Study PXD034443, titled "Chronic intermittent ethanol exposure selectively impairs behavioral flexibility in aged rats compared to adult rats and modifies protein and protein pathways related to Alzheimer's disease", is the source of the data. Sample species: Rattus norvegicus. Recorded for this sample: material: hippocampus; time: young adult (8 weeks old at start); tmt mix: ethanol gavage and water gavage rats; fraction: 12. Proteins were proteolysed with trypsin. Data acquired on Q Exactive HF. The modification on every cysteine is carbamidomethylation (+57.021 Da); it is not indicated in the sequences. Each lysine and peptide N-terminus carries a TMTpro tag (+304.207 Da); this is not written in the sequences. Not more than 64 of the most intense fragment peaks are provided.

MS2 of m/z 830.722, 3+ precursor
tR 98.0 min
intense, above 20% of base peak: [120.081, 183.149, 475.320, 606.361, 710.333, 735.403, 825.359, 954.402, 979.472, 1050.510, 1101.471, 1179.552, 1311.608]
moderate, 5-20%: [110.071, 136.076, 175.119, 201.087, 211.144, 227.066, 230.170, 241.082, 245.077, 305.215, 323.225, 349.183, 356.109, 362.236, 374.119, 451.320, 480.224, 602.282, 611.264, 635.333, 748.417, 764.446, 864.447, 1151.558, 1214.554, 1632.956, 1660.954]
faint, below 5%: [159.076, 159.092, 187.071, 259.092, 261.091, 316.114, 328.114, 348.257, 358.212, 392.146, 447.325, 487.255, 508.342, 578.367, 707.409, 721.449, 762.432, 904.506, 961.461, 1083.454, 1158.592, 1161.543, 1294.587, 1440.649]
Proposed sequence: GLMEEDAEPIFEDVMMSSR
Confidence: 0.99
Other candidates: none
Elemental formula: C99[13C]7H169N23[15N]2O37S3 | Theoretical neutral mass: 2489.1449 Da | Source protein: Cohesin subunit SA (Stag1, A0A8I6ADB5) | Protein's organism: Rattus norvegicus | Precursor neutral mass: 2489.144 Da | Residues the ladder does not order: none
Fragment matches:
ion	m/z
Imm-F	120.081
int. DA-CO	159.076
y1	175.119
int. PI-CO	183.149
int. DA	187.071
int. AE	201.087
int. PI	211.144
int. ED-H2O	227.066
int. EE-H2O	241.082
int. ED	245.077
int. EE	259.092
int. ME	261.091
tag ion	305.215
int. EDA	316.114
y3	349.183
int. EED-H2O	356.109
int. PIF	358.212
b1	362.236
int. EED	374.119
int. FED	392.146
a2	447.325
b2	475.320
y4	480.224
int. EPIF	487.255
a3	578.367
int. PIFED	602.282
b3	606.361
y5	611.264
a4	707.409
y6	710.333
b4	735.403
y7	825.359
b5	864.447
y8	954.402
b6-H2O	961.461
b6	979.472
b7	1050.510
y9-H2O	1083.454
y9	1101.471
a8	1151.558
b8-H2O	1161.543
b8	1179.552
y10	1214.554
y11-NH3	1294.587
y11	1311.608
y12	1440.649